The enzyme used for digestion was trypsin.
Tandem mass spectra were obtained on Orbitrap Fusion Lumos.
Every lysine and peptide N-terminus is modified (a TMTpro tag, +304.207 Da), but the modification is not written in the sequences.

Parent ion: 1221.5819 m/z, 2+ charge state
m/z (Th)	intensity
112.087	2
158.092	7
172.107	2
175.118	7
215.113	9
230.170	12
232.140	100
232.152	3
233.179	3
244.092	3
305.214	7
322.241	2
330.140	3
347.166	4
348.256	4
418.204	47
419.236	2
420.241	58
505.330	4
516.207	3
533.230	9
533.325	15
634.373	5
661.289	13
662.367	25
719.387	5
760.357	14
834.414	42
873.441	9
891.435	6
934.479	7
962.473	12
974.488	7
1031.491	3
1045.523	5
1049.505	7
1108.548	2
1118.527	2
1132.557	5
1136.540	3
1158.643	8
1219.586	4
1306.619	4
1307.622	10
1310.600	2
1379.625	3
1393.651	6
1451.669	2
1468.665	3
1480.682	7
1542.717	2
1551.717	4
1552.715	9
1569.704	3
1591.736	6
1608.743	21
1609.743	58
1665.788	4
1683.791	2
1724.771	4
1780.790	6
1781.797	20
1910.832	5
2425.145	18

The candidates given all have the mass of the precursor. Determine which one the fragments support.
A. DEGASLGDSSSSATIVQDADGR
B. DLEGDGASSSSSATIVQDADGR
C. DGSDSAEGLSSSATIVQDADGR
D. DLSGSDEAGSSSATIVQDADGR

DLEGDGASSSSSATIVQDADGR, candidate B.

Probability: 99%
Annotation: [(112.087, "imm(R-NH3)"), (158.092, "y1-NH3"), (175.118, "y1"), (215.113, "y2-NH3"), (232.140, "y2"), (244.092, "int. QD"), (305.214, "intact tag"), (330.140, "y3-NH3"), (347.166, "y3"), (418.204, "y4"), (420.241, "b1"), (505.330, "a2"), (516.207, "y5-NH3"), (533.230, "y5"), (533.325, "b2"), (634.373, "a3"), (661.289, "y6"), (662.367, "b3"), (719.387, "b4"), (760.357, "y7"), (834.414, "b5"), (873.441, "y8"), (891.435, "b6"), (934.479, "a7"), (962.473, "b7"), (974.488, "y9"), (1031.491, "b8-H2O"), (1045.523, "y10"), (1049.505, "b8"), (1108.548, "a9"), (1118.527, "b9-H2O"), (1132.557, "y11"), (1136.540, "b9"), (1219.586, "y12"), (1306.619, "y13"), (1310.600, "b11"), (1379.625, "b12-H2O"), (1393.651, "y14"), (1468.665, "b13"), (1480.682, "y15"), (1551.717, "y16"), (1569.704, "b14"), (1608.743, "y17"), (1780.790, "y19")]